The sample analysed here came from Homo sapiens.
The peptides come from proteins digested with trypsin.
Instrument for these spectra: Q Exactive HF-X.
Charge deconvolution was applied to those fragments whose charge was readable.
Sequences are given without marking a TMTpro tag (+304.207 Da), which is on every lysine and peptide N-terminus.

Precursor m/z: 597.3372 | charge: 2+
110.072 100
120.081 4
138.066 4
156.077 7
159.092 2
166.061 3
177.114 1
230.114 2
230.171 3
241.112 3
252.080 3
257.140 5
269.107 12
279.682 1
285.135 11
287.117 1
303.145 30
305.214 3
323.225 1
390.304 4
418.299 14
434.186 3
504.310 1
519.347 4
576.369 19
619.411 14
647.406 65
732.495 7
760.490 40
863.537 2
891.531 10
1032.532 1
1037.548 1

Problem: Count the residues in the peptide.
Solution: 8 residues long.

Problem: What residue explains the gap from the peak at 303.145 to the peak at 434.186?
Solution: The gap is 131.041, which matches methionine (M), residue mass 131.040.

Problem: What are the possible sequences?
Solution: LTGAIMHF (confidence 0.99)

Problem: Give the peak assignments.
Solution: 110.07 immonium H | 647.41 b(4)+ | 760.49 b(5)+ | 303.15 y(2)+ | 576.37 b(3)+ | 418.30 b(1)+ | 619.41 a(4)+ | 269.11 internal MH | 285.14 y(2)-H2O+ | 891.53 b(6)+ | 732.50 a(5)+ | 519.35 b(2)+ | 390.30 a(1)+ | 120.08 immonium F | 434.19 y(3)+ | 305.21 cleaved tag | 241.11 internal MH-CO | 863.54 a(6)+ | 230.11 internal TGA

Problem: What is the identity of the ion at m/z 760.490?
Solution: The peak at m/z 760.490 comes from b(5)+, that is, the first 5 residues (LTGAI), charge 1+.

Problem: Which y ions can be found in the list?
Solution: y2 and y3.

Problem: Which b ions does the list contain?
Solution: b1, b2, b3, b4, b5 and b6.